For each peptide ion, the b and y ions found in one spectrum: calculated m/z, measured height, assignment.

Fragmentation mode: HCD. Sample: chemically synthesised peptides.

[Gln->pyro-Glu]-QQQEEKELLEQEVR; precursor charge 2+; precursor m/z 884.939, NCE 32
175.119  3701 <y1>; 240.098  6099 <b2>; 274.187  5898 <y2>; 368.156  10000 <b3>; 403.230  1801 <y3>
497.199  4700 <b4>; 531.289  5000 <y4>; 572.322  1700 <y9++>; 626.242  1200 <b5>; 636.843  1100 <y10++>
660.331  6602 <y5>; 701.365  500 <y11++>; 754.337  200 <b6>; 765.394  700 <y12++>; 773.415  7500 <y6>
883.379  3101 <b7>; 886.499  8701 <y7>; 996.463  1200 <b8>; 1015.542  8999 <y8>; 1109.547  400 <b9>
1143.637  5000 <y9>; 1238.590  300 <b10>; 1272.679  3101 <y10>; 1366.649  200 <b11>; 1401.722  1600 <y11>
1495.691  300 <b12>; 1529.781  200 <y12>; 1594.760  100 <b13>

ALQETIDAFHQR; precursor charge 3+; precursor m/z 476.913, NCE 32
175.119  1899 <y1>; 185.128  2700 <b2>; 220.622  1100 <y3++>; 294.156  800 <y4++>; 303.178  2800 <y2>
313.187  500 <b3>; 329.675  1899 <y5++>; 387.188  4099 <y6++>; 440.236  4700 <y3>; 443.730  2200 <y7++>
494.254  1801 <y8++>; 558.775  1100 <y9++>; 587.305  3701 <y4>; 622.805  200 <y10++>; 658.342  5698 <y5>
679.347  100 <y11++>; 773.369  10000 <y6>; 886.453  2500 <y7>; 987.501  3101 <y8>; 989.494  200 <b9>
1116.543  600 <y9>

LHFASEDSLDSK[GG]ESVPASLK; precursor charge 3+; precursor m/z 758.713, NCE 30
147.113  1300 <y1>; 251.150  7202 <b2>; 260.197  500 <y2>; 347.229  1200 <y3>; 398.219  2700 <b3>
418.266  400 <y4>; 444.198  300 <b8++>; 469.256  600 <b4>; 515.319  10000 <y5>; 536.803  700 <y9++>
556.288  200 <b5>; 580.320  1100 <y10++>; 614.387  1100 <y6>; 637.833  500 <y11++>; 685.330  600 <b6>
694.375  200 <y12++>; 701.419  3000 <y7>; 737.891  300 <y13++>; 787.360  200 <b13++>; 795.404  600 <y14++>
800.357  1100 <b7>; 830.462  4099 <y8>; 830.876  300 <b14++>; 859.926  300 <y15++>; 880.410  300 <b15++>
887.389  1500 <b8>; 903.442  400 <y16++>; 938.960  600 <y17++>; 1000.473  700 <b9>; 1012.495  1600 <y18++>
1072.600  700 <y9>; 1115.500  1200 <b10>; 1159.632  900 <y10>; 1202.532  400 <b11>; 1274.659  900 <y11>

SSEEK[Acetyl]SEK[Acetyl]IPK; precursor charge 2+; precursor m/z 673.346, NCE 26
147.113  500 <y1>; 175.071  700 <b2>; 244.166  10000 <y2>; 304.114  600 <b3>; 357.250  1200 <y3>
433.157  800 <b4>; 457.271  600 <y7++>; 521.793  600 <y8++>; 527.355  900 <y4>; 586.314  600 <y9++>
603.262  1000 <b5>; 629.830  300 <y10++>; 656.398  1300 <y5>; 690.294  200 <b6>; 743.430  5698 <y6>
819.337  200 <b7>; 913.535  2700 <y7>; 989.442  1000 <b8>; 1042.578  1801 <y8>; 1102.526  1300 <b9>
1171.620  500 <y9>

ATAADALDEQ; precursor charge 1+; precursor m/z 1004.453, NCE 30
147.076  3491 <y1>; 173.092  3015 <b2>; 244.129  5239 <b3>; 430.193  8252 <b5>; 501.230  10000 <b6>
614.314  4602 <b7>

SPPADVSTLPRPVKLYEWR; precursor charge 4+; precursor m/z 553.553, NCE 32
175.119  1327 <y1>; 185.092  3572 <b2>; 353.182  306 <b4>; 361.198  3164 <y2>; 383.698  612 <y5++>
490.241  1224 <y3>; 620.344  510 <y15+++>; 644.023  306 <y16+++>; 653.304  2041 <y4>; 654.309  612 <b7>
672.383  4592 <y10++>; 676.374  7549 <y17+++>; 728.925  1632 <y11++>; 766.388  1021 <y5>; 779.449  2654 <y12++>
779.951  2654 <b15++>; 822.965  10000 <y13++>; 872.499  4185 <y14++>; 894.483  408 <y6>; 930.012  9287 <y15++>
965.531  6226 <y16++>; 1090.604  408 <y8>

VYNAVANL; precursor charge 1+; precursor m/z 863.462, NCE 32
246.145  800 <y2>; 263.139  2600 <b2>; 317.182  800 <y3>; 377.182  8101 <b3>; 416.250  200 <y4>
448.219  10000 <b4>; 547.287  1300 <b5>; 618.325  600 <b6>

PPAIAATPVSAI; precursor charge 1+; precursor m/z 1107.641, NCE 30
195.113  400 <b2>; 266.150  2800 <b3>; 290.171  200 <y3>; 379.234  5000 <b4>; 450.271  4500 <b5>
486.292  2600 <y5>; 521.308  5298 <b6>; 587.340  900 <y6>; 622.356  10000 <b7>; 719.409  400 <b8>
729.414  100 <y8>; 818.477  1600 <b9>; 842.498  200 <y9>; 905.509  800 <b10>; 976.546  800 <b11>
1010.588  300 <y11>